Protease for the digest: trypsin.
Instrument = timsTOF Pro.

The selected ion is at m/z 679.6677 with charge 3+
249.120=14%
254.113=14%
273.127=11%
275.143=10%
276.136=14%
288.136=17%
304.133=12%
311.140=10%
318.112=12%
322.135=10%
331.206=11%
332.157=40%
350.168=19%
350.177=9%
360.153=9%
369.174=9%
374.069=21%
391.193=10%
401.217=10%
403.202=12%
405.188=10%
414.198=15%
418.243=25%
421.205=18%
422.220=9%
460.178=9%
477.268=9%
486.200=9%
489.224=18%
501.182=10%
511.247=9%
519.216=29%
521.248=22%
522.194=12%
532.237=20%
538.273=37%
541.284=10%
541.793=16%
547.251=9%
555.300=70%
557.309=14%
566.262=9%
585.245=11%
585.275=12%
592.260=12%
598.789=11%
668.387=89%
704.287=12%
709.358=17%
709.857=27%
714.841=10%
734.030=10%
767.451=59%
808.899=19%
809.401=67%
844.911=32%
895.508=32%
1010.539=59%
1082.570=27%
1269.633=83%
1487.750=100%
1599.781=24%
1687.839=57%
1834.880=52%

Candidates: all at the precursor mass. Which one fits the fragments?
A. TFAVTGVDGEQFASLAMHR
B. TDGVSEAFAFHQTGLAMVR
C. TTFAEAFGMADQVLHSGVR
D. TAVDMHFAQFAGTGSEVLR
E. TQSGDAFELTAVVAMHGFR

Option C: TTFAEAFGMADQVLHSGVR.

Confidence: high
Ions assigned: 331.21 y3 | 418.24 y4 | 555.30 y5 | 668.39 y6 | 767.45 y7 | 895.51 y8 | 1010.54 y9 | 541.28 y10++ | 1269.63 y12 | 1487.75 y14 | 808.90 y15++ | 1687.84 y16 | 1834.88 y17 | 350.17 b3 | 421.21 b4 | 401.22 y4-NH3 | 538.27 y5-NH3 | 1599.78 y15-NH3 | 332.16 b3-H2O | 403.20 b4-H2O | 532.24 b5-H2O | 276.14 internal AFG | 318.11 internal MAD | 414.20 internal ADQV